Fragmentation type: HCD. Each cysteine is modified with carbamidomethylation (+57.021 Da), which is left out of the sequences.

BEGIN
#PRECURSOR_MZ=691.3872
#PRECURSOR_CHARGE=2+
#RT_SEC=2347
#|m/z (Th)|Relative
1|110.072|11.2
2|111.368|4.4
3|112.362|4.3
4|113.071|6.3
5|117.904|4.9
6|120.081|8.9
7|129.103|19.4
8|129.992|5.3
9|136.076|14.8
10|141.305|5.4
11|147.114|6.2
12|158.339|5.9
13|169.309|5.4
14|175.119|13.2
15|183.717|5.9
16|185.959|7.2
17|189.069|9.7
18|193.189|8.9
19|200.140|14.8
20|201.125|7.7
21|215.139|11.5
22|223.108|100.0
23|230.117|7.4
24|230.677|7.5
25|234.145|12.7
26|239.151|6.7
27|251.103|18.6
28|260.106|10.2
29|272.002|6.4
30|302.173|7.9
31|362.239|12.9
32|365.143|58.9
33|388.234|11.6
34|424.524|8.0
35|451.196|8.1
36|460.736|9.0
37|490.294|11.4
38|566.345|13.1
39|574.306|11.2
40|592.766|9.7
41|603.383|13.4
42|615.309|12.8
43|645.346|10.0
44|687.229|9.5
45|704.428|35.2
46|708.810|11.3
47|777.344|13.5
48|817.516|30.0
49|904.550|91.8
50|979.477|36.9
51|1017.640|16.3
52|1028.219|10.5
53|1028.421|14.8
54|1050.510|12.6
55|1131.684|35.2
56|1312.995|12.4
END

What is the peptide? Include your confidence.
SYNLSLTLQKSK
Estimated probability: 99%

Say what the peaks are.
223.11 a2, 904.55 y8, 365.14 b3, 1131.68 y10, 704.43 y6, 817.52 y7, 129.10 y1-H2O, 251.10 b2, 1017.64 y9, 136.08 Imm-Y, 603.38 y5, 566.35 y10(2+), 362.24 y3, 234.15 y2, 215.14 int LT, 490.29 y4, 302.17 int SLT, 201.13 int LS, 147.11 y1

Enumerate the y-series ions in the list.
y1, y2, y3, y4, y5, y6, y7, y8, y9 and y10.